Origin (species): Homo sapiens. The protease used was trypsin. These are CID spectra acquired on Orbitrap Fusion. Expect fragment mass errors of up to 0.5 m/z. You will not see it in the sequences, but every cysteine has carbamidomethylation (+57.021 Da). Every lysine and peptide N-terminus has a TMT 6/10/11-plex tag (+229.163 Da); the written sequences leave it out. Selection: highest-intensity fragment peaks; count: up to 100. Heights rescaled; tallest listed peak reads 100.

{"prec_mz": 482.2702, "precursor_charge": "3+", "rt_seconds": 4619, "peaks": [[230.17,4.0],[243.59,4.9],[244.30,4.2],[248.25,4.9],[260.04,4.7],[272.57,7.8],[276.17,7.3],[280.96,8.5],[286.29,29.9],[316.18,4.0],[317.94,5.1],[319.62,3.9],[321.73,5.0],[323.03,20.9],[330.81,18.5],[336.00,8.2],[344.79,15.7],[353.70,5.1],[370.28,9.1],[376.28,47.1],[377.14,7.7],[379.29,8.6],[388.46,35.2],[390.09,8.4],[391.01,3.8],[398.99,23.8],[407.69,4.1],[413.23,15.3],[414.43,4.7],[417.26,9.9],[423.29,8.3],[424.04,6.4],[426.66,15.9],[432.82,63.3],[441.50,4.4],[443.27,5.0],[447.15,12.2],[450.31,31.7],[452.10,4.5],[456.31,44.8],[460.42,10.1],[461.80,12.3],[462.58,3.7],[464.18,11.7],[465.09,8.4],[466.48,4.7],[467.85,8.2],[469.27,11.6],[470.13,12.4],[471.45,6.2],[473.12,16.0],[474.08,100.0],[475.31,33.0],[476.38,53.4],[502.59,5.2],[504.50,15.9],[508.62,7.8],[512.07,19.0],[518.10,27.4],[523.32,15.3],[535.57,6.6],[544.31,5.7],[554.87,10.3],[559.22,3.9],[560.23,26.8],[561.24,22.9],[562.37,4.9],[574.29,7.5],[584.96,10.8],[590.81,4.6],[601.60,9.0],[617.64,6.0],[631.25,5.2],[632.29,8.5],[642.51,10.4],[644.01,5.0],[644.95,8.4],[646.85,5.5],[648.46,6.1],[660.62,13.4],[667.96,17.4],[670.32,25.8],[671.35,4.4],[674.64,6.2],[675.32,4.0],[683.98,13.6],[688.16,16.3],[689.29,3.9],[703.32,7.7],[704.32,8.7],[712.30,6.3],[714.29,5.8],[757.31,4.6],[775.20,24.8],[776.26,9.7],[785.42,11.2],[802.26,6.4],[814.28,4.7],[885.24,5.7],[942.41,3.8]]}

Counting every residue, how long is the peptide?
Residues: 11.

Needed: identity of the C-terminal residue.
That is arginine (R).

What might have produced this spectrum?
MLPVSGAFHTR, firm, 99%

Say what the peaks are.
b2 474.08; prec-H2O+++ 476.38; b2-H2O 456.31; y7++ 388.46; y4 560.23; b4 670.32; y7 775.20; y6 688.16; y6++ 344.79; y3 413.23; y7 13C 776.26; b5-H2O++ 370.28; b5++ or y7-H2O++ 379.29; y2 276.17; b7 885.24; y5 631.25; b6 814.28; y3 13C 414.43; b5 757.31; b4 13C 671.35; y5++ 316.18; y6 13C 689.29

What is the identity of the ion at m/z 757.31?
The annotation at m/z 757.31 is b5, which stands for the first 5 residues (MLPVS), charge 1+.

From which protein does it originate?
Malonyl-CoA-acyl carrier protein transacylase, mitochondrial (MCAT, Q8IVS2), residues 262 to 272.